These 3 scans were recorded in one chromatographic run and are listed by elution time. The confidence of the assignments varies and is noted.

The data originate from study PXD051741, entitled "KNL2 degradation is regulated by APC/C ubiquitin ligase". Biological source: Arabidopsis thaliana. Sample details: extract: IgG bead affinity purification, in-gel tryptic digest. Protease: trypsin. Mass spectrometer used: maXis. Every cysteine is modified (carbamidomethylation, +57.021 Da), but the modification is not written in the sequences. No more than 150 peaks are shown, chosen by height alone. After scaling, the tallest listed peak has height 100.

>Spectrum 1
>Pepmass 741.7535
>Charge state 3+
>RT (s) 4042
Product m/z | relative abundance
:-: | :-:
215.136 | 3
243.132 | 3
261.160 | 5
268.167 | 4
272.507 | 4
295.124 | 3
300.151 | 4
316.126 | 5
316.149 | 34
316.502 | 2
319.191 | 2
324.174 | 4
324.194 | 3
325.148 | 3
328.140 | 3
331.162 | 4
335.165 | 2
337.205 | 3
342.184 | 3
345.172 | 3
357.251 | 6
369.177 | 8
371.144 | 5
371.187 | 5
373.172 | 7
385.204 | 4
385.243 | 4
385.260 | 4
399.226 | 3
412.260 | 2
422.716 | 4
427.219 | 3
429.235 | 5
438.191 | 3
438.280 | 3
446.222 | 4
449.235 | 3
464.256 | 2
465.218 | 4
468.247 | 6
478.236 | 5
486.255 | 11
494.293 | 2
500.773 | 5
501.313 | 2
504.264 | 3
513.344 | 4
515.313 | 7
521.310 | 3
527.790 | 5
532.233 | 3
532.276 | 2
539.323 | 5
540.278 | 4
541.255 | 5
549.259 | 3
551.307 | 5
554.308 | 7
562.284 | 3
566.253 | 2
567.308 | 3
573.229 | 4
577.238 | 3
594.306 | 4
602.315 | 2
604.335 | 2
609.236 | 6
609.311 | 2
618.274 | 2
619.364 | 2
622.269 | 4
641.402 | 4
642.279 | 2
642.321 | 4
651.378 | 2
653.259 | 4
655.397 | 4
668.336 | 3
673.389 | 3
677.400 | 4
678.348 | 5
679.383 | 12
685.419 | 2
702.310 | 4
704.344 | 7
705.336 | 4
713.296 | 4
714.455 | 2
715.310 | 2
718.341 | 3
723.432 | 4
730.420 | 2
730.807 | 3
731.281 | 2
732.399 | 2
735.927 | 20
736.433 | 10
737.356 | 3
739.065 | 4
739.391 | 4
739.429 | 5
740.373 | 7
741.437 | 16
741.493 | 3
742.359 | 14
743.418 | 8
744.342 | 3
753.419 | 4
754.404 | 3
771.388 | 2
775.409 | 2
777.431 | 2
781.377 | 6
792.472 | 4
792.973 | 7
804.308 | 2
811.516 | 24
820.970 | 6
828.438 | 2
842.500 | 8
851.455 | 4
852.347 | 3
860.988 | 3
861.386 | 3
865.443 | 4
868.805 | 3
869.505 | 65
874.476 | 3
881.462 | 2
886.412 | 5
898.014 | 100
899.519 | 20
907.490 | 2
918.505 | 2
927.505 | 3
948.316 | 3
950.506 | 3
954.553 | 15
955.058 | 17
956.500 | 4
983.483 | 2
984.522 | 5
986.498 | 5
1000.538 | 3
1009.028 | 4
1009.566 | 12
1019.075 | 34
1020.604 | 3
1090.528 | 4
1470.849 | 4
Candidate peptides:
  SVELGPGILGNIFDGIQRPLK - confident
Cleavage: one end was not made by the enzyme
Assignments: 243.132 EL internal; 261.160 IF internal; 268.167 LGP internal; 316.149 b3; 357.251 y3; 399.226 VELG internal; 429.235 b4; 468.247 b5-H2O; 486.255 b5; 513.344 y4; 641.402 y5; 679.383 y12++; 735.927 y13++; 736.433 y13++ M+1; 753.419 b8; 792.472 y14++; 792.973 y14++ M+1; 811.516 y7; 820.970 y15++; 860.988 y16-NH3++; 869.505 y16++; 898.014 y17++; 954.553 y18++; 955.058 y18++ M+1; 1019.075 y19++; 1470.849 y13

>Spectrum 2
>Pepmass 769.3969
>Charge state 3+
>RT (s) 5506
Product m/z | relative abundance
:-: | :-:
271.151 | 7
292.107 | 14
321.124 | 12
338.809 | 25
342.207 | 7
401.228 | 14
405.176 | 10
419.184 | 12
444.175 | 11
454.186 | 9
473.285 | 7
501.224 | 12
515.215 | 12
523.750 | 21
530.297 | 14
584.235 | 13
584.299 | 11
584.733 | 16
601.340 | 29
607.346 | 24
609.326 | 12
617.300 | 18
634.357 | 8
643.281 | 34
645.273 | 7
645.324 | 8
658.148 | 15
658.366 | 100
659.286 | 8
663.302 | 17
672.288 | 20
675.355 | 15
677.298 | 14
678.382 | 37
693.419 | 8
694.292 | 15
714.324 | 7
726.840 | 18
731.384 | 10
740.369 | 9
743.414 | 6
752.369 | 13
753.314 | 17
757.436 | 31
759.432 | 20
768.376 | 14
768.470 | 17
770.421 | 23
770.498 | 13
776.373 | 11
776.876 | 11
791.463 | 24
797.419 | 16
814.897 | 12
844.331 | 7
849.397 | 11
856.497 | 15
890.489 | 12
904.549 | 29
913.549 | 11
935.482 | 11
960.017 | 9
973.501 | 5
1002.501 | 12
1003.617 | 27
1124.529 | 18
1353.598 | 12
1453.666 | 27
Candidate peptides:
  (+26.02)-SQDSEVGDGTTTVVLLAAEFLK - unlikely
Assignments: 444.175 b4; 607.346 y5; 672.288 b6; 678.382 y6; 791.463 y7; 844.331 b8; 904.549 y8; 1003.617 y9

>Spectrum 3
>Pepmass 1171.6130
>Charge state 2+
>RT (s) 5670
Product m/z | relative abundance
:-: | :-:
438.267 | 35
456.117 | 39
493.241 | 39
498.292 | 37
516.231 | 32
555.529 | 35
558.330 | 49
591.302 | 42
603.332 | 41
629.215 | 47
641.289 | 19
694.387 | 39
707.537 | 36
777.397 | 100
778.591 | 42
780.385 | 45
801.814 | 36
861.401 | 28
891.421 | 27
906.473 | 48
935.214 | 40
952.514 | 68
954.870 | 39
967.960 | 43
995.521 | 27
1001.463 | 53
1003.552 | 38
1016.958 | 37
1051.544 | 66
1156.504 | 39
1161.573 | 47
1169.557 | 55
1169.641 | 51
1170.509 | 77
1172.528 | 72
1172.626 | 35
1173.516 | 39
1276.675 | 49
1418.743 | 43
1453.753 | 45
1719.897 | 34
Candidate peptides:
  (+26.02)-INAINAATEAACLILSVDETVK - unlikely
Assignments: 438.267 b4; 591.302 y5; 694.387 b7; 777.397 y7; 906.473 b9-H2O; 995.521 b10; 1003.552 y9; 1276.675 y11; 1418.743 y13; 1719.897 y16